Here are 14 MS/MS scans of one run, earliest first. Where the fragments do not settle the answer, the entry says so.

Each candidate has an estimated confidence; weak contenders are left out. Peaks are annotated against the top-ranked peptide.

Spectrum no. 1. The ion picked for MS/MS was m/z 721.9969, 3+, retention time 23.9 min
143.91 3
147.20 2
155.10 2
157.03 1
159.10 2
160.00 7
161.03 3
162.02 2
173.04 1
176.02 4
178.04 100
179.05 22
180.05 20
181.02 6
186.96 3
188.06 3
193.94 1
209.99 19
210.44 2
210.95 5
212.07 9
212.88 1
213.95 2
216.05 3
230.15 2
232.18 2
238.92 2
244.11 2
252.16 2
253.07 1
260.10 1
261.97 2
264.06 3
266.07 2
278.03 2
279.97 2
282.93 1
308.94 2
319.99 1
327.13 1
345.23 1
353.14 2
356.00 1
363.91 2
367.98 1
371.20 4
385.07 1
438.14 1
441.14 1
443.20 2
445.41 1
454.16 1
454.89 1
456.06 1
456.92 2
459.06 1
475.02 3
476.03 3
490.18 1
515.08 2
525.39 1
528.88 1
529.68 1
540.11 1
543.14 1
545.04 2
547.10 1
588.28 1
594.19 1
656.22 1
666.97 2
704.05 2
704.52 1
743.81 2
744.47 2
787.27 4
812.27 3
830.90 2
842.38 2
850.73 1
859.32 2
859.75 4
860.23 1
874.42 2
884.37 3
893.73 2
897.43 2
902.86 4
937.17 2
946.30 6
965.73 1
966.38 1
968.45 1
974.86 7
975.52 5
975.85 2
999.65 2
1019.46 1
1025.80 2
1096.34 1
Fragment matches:
ion	m/z
y4^2	230.15
y10	999.65
y16^2	830.90
y17^2	859.75
y18^2	902.86
y20^2	974.86
b2	216.05
Proposed peptide: NTGSSGSSSFRPDSSGHGGNIR [90%]

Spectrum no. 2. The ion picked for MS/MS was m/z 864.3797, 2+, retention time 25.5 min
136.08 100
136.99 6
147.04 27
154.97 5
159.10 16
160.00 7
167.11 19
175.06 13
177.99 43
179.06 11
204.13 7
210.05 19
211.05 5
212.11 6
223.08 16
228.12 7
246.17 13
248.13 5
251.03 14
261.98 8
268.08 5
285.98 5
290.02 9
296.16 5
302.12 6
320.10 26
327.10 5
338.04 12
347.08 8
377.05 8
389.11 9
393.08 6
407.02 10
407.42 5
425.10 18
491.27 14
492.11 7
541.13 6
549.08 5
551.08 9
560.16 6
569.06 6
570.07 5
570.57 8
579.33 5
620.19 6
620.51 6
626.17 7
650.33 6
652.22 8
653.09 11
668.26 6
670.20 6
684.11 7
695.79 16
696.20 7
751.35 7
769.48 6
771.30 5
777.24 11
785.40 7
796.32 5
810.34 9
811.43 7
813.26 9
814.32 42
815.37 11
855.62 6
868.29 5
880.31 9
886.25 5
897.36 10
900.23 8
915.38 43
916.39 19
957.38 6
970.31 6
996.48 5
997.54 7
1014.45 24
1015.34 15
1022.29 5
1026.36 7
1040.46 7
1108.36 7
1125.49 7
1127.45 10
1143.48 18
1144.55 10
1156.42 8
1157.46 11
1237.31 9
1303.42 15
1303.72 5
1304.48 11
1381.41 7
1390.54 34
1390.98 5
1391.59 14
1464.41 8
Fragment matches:
ion	m/z
y2	246.17
y3	347.08
y5	491.27
y6	620.19
y7	814.32
y8	915.38
y9	1014.45
y10	1143.48
y11	1303.42
y11^2	652.22
y12	1390.54
y12^2	695.79
y13^2	777.24
b2	175.06
b3	338.04
b4	425.10
b7	813.26
b9	1108.36
b10	1237.31
b12	1381.41
y2-H2O	228.12
y7-H2O	796.32
y8-H2O	897.36
y9-H2O	996.48
y10-H2O	1125.49
b3-H2O	320.10
b4-H2O	407.02
b6-H2O	696.20
b13-H2O	1464.41
a8	886.25
y1 or a2	147.04
imm. Y	136.08
y7 iso1	815.37
y8 iso1	916.39
y9 iso1	1015.34
y10 iso1	1144.55
Proposed peptide: SSYSC[Carbamidomethyl]EVTH[Carbamidomethyl]EGSTVK [85%]; else anything else [15%]

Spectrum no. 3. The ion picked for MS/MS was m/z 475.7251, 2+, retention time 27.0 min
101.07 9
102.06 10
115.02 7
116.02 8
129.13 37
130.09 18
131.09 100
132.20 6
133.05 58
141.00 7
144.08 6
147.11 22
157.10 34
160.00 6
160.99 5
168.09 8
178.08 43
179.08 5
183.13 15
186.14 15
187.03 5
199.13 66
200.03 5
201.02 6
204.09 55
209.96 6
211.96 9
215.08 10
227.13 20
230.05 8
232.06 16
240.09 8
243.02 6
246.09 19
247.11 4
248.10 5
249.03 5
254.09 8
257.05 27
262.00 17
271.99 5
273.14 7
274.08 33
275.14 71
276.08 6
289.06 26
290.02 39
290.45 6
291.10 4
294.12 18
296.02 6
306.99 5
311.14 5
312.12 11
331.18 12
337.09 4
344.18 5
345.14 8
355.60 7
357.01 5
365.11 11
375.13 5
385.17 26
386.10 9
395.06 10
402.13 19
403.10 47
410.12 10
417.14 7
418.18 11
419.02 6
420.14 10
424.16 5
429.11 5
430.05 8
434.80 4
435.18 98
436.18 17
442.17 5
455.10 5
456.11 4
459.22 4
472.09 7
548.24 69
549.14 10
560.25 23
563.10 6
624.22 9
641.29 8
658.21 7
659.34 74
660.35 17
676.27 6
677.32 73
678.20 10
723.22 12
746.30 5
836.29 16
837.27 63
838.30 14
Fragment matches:
ion	m/z
y1	147.11
y2	204.09
y3	275.14
y4	435.18
y5	548.24
y6	677.32
y7	837.27
b2	274.08
b3	403.10
b5	676.27
y1-H2O	129.13
y2-H2O	186.14
y4-H2O	417.14
y4-NH3	418.18
b3-H2O	385.17
b5-H2O	658.21
a2	246.09
a3	375.13
y3-H2O or b2-NH3	257.05
y4 iso1	436.18
y5 iso1	549.14
y6 iso1	678.20
y7 iso1	838.30
Proposed peptide: LC[Carbamidomethyl]Q[Deamidated]LC[Carbamidomethyl]AGK [99%]

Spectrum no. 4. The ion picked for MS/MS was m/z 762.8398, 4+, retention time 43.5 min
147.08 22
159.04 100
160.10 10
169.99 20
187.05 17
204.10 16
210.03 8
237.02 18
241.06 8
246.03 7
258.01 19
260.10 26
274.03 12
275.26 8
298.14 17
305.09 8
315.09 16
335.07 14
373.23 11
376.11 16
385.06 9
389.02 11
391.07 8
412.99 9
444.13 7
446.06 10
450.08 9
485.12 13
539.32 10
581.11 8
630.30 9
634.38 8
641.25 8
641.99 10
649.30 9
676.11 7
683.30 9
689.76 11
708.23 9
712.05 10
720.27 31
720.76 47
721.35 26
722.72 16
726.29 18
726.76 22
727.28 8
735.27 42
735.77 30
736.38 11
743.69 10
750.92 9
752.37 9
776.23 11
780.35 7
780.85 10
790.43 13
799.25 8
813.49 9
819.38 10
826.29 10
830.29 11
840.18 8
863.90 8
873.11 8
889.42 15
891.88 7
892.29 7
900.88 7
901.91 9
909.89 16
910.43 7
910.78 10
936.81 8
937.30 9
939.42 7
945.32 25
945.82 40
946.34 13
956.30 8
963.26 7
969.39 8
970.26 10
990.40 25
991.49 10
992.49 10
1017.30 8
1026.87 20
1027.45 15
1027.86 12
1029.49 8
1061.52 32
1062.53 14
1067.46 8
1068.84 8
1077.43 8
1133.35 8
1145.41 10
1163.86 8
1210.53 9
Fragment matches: none made
Proposed peptide: not identified

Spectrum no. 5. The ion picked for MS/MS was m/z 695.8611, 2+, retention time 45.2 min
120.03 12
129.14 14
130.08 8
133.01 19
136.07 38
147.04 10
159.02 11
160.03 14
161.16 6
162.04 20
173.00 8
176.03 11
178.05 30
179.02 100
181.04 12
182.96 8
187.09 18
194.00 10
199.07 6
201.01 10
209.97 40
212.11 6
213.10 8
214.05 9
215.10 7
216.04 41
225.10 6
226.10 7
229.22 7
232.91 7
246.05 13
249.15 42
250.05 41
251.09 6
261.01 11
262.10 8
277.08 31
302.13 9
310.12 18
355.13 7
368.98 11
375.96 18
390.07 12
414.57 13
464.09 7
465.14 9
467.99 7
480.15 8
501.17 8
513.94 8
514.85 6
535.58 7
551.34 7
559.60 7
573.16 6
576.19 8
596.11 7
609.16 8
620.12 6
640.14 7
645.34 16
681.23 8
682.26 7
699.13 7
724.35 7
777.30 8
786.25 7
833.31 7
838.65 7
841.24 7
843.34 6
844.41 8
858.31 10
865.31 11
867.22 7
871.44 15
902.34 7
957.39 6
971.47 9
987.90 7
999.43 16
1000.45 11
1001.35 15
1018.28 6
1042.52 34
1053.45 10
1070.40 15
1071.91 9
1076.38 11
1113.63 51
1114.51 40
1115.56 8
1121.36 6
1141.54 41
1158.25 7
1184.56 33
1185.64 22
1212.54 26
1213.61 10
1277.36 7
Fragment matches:
ion	m/z
y1	179.02
y2	250.05
y8	902.34
y9	1001.35
y9^2	501.17
y10	1114.51
b2	277.08
b3	390.07
b5	645.34
b7	871.44
b8	999.43
b9	1070.40
b10	1141.54
b11	1212.54
b6-H2O	724.35
b9-NH3	1053.45
a2	249.15
a8	971.47
imm. Y	136.07
b8 iso1	1000.45
y10 iso1	1115.56
b11 iso1	1213.61
Proposed peptide: LYLVRPEQAAAC[Carbamidomethyl] [99%]

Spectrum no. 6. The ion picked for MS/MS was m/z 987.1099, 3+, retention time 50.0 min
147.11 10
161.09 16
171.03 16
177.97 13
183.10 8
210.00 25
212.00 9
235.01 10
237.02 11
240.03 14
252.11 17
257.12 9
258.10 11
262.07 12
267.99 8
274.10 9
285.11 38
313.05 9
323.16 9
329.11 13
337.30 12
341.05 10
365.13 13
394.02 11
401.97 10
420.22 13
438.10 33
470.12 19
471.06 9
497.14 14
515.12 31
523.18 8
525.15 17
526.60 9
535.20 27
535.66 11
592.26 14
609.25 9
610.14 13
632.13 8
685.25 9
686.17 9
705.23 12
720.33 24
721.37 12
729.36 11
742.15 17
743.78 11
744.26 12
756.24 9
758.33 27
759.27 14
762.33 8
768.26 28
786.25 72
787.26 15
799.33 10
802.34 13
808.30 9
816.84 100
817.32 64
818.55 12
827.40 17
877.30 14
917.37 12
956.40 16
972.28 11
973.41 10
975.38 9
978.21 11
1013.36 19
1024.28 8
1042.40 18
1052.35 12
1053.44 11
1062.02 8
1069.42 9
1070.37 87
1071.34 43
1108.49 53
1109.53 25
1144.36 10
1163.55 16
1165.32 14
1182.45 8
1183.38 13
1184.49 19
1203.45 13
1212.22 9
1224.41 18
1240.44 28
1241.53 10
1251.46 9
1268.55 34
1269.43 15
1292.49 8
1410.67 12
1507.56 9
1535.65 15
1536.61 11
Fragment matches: none made
Proposed peptide: no peptide assigned

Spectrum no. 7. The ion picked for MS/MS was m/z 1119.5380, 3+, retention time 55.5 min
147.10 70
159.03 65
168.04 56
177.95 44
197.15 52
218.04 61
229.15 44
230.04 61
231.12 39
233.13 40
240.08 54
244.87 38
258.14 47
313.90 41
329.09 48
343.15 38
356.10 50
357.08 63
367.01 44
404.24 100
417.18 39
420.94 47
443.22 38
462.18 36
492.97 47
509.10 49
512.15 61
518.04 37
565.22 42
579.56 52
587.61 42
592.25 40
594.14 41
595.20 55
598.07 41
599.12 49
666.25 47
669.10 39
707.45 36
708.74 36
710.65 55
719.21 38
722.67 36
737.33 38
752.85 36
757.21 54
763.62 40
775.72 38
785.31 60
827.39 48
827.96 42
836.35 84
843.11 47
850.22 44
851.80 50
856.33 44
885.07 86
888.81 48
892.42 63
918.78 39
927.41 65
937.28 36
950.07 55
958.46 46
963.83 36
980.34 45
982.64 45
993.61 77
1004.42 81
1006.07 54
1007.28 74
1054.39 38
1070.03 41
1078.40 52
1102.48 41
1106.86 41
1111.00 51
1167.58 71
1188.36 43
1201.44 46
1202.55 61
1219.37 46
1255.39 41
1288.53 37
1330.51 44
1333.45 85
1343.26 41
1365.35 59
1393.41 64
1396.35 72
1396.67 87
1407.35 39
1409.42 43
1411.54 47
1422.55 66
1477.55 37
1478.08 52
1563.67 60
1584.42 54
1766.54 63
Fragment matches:
ion	m/z
y1	147.10
y2	218.04
y3	404.24
y6	719.21
y9	1004.42
y11	1219.37
y12	1333.45
y19^2	1078.40
b3	356.10
b7	785.31
b10	1102.48
a2	229.15
imm. W	159.03
Proposed peptide: C[Pyro-carbamidomethyl]LVEKGDVAFVKHQTVTQNTNGNNDEAWAK [35%]; else anything else [65%]

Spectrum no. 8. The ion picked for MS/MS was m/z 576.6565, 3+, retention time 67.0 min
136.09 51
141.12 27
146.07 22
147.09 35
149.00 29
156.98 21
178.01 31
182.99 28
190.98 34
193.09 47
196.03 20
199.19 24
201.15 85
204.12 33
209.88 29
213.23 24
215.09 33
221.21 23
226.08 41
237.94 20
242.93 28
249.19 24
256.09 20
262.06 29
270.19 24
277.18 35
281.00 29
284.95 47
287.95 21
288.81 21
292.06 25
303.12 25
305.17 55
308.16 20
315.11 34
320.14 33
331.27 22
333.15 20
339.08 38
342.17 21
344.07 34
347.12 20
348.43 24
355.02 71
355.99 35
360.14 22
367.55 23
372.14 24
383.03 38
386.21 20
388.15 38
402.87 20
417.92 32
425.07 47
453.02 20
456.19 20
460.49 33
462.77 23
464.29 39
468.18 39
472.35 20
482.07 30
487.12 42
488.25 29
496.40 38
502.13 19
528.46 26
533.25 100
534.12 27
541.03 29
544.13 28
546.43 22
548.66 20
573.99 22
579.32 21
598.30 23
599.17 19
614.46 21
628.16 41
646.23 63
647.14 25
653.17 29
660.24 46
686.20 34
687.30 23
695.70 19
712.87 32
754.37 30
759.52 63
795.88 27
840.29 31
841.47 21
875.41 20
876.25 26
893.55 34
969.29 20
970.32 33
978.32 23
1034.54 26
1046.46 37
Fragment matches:
ion	m/z
y1	147.09
y2	204.12
y3	305.17
y5	533.25
y6	646.23
y7	759.52
y10	1046.46
b4	468.18
b11^2	598.30
b13^2	712.87
a2	215.09
y5 iso1	534.12
y6 iso1	647.14
Proposed peptide: [Carbamyl]-KAPQLTSAELIDLTGK [85%]; else anything else [15%]

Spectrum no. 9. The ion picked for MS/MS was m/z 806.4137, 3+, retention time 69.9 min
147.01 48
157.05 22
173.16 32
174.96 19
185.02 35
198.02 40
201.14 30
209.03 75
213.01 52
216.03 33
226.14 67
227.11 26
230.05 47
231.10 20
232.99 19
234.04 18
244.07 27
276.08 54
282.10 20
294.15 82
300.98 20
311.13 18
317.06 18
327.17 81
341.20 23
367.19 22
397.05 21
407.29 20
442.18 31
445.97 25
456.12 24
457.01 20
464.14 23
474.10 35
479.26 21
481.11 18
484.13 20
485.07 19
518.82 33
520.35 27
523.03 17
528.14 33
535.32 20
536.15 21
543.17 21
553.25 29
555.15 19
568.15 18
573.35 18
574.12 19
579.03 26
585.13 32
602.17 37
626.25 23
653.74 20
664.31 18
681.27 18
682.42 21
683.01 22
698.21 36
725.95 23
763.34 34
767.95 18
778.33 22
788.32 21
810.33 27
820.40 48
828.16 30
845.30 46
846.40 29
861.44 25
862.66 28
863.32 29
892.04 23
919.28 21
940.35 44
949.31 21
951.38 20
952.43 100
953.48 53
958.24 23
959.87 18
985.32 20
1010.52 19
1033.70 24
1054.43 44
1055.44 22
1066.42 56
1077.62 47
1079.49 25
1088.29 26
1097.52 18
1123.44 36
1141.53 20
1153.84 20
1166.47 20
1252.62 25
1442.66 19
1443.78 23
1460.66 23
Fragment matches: none made
Proposed peptide: no confident match

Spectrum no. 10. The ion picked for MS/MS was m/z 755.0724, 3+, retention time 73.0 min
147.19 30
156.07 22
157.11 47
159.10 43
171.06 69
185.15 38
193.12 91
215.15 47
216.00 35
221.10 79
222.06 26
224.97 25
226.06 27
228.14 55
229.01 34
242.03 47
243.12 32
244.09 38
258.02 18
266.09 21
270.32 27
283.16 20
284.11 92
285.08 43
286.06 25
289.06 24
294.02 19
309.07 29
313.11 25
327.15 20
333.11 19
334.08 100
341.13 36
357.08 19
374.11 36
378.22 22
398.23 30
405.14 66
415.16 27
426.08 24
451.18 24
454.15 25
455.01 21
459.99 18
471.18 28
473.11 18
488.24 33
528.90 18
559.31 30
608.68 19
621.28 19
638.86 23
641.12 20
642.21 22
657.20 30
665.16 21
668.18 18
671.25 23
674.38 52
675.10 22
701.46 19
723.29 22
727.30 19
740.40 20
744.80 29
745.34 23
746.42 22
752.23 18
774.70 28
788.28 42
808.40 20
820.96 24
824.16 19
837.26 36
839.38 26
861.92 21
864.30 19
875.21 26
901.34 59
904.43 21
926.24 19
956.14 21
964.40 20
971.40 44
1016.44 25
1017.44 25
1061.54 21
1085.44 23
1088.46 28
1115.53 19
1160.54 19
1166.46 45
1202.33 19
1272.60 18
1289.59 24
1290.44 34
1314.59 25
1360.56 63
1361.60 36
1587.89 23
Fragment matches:
ion	m/z
y1	147.19
y3	374.11
y4	488.24
y6	788.28
y7	901.34
y8	1016.44
y10	1202.33
y11	1289.59
y13^2	744.80
y18^2	964.40
b2	221.10
b3	334.08
b4	405.14
y2-H2O	242.03
y3-NH3	357.08
y4-NH3	471.18
a2	193.12
b9^2 or y7^2	451.18
y5 or b7	674.38
y12 or b14	1360.56
b16 or y14	1587.89
imm. W	159.10
Proposed peptide: GYLAVAVVKASDADLNWNNLK selected as M+2 [99%]

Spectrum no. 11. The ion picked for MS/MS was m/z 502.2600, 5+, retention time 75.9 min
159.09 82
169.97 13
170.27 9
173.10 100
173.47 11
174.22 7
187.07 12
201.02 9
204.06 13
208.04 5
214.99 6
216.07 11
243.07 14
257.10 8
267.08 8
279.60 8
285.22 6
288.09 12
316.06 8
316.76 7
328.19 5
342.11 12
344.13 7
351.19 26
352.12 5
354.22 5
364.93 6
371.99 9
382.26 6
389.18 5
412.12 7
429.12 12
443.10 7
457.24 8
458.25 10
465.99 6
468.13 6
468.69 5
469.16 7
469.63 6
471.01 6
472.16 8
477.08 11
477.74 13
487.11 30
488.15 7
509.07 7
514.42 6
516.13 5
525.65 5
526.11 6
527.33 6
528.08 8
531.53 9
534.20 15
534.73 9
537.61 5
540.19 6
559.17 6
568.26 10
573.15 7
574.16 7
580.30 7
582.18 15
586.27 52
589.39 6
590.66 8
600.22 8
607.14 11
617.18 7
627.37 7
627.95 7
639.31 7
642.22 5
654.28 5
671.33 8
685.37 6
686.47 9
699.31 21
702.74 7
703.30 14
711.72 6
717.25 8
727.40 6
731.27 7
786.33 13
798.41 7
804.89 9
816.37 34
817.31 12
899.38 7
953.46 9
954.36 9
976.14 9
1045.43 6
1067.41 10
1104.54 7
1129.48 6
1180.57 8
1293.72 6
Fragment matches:
ion	m/z
y2	204.06
y3	351.19
y5	617.18
y7	816.37
y8	953.46
y8^2	477.08
y9	1067.41
y10	1180.57
y11	1293.72
y13^2	804.89
b2	201.02
b7^2	344.13
b8	786.33
b9	899.38
y2-NH3	187.07
y5-NH3	600.22
y7-H2O	798.41
a2	173.10
y9^2 or b10-H2O^2	534.20
y12-NH3^2 or y12-H2O^2	703.30
imm. W	159.09
y3 iso1	352.12
y7 iso1	817.31
Proposed peptide: TVGGKEDVIWELLNHAQEHFGK [90%]

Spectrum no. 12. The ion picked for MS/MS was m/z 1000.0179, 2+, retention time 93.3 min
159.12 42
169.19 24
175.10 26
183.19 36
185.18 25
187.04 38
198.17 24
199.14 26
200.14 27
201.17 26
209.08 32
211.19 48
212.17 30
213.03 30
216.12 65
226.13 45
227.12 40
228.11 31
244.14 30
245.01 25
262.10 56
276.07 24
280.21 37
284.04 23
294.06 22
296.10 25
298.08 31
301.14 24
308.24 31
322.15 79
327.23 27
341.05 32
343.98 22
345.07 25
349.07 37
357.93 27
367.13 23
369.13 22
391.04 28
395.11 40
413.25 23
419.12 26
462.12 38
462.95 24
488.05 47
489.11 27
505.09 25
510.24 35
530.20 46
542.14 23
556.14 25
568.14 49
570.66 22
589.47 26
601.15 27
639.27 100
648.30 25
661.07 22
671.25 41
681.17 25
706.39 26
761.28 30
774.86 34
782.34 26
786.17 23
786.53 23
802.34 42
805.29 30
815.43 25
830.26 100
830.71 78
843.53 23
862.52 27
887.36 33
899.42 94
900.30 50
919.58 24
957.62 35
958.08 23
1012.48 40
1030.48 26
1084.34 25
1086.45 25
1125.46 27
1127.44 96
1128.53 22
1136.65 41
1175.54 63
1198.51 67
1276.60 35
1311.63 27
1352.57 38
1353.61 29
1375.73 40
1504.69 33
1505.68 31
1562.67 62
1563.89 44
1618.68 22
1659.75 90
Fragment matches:
ion	m/z
y2	262.10
y3	349.07
y4	462.12
y6	648.30
y7	761.28
y10	1136.65
y12	1352.57
y14	1562.67
y15	1659.75
y15^2	830.71
b10	1125.46
y2-H2O	244.14
b2-H2O	209.08
b3-H2O	322.15
b4-H2O	419.12
a2	199.14
a7	706.39
y12 iso1	1353.61
Proposed peptide: EPLPPLSEDFLLDALSKD [99%]

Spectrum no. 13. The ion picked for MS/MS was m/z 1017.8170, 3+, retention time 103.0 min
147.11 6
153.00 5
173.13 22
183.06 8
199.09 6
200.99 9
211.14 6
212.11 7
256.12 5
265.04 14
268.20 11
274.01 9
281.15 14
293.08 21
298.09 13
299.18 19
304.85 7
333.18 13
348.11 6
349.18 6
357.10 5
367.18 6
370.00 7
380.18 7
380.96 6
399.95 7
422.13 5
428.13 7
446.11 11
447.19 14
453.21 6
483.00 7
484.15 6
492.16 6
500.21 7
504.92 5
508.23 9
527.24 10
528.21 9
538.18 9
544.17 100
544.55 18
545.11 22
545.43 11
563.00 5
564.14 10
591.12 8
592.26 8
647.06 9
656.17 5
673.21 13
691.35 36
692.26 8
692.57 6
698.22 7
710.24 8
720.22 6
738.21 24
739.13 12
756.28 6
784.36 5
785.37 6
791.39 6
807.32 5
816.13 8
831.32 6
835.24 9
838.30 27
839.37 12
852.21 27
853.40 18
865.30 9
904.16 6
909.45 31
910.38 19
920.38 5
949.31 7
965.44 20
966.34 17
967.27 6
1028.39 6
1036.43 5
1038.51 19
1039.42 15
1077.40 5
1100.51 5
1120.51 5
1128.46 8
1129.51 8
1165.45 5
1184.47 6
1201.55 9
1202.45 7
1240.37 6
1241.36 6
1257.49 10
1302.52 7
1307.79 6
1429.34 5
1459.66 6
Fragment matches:
ion	m/z
y1	147.11
y3	333.18
y4	447.19
y5	544.17
y6	691.35
y7	838.30
y8	909.45
y9	1038.51
y10	1201.55
b2	200.99
b3	298.09
b7	791.39
b10	1165.45
b14^2	831.32
y5-NH3	527.24
b2-H2O	183.06
b8-H2O	920.38
a2	173.13
y6 iso1	692.26
y7 iso1	839.37
y8 iso1	910.38
y9 iso1	1039.42
y10 iso1	1202.45
Proposed peptide: SLPLGC[Carbamidomethyl]YFNIYEFGSTYEAFFPNSVK selected as M+1 [99%]

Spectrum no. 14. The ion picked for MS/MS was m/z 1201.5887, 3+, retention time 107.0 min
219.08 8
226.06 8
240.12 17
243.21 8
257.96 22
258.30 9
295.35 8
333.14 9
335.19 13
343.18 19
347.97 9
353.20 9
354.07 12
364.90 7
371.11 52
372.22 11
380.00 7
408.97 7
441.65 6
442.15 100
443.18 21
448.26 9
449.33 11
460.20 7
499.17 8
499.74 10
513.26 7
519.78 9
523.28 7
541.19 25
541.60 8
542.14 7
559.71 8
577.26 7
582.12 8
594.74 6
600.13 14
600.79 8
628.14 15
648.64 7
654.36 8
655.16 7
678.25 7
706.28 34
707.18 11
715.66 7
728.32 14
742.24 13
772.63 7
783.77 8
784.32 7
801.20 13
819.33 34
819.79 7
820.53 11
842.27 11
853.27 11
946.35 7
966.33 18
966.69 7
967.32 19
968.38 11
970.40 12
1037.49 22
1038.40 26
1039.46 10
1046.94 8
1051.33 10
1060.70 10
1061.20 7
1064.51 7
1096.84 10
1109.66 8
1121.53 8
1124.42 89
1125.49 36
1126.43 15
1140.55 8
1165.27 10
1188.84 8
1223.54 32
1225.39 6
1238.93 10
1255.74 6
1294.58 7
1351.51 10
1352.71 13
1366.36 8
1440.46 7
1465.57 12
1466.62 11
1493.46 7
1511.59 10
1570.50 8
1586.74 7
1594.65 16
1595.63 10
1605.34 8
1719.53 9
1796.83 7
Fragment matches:
ion	m/z
y2	335.19
y3	448.26
y4	577.26
y5	706.28
y6	819.33
y7	966.33
y8	1037.49
y9	1124.42
y10	1223.54
y11	1351.51
y12	1465.57
y13	1594.65
y18^2	1046.94
b2	257.96
b3	371.11
b4	442.15
b5	541.19
b6	654.36
b10	1109.66
b2-H2O	240.12
b3-H2O	353.20
b5-H2O	523.28
a3	343.18
a5	513.26
y5^2 or b3-NH3	354.07
b3 iso1	372.22
b4 iso1	443.18
y5 iso1	707.18
y9 iso1	1125.49
y12 iso1	1466.62
y13 iso1	1595.63
Proposed peptide: [Carbamyl]-DVLAVIEKPTGSEQPAGC[Carbamidomethyl]LENQVSAFLEEIC[Carbamidomethyl]R [85%]; else anything else [15%]

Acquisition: Digestion: trypsin. MS/MS fragmentation: HCD. Low-resolution MS/MS; allow 0.5 m/z on fragment masses.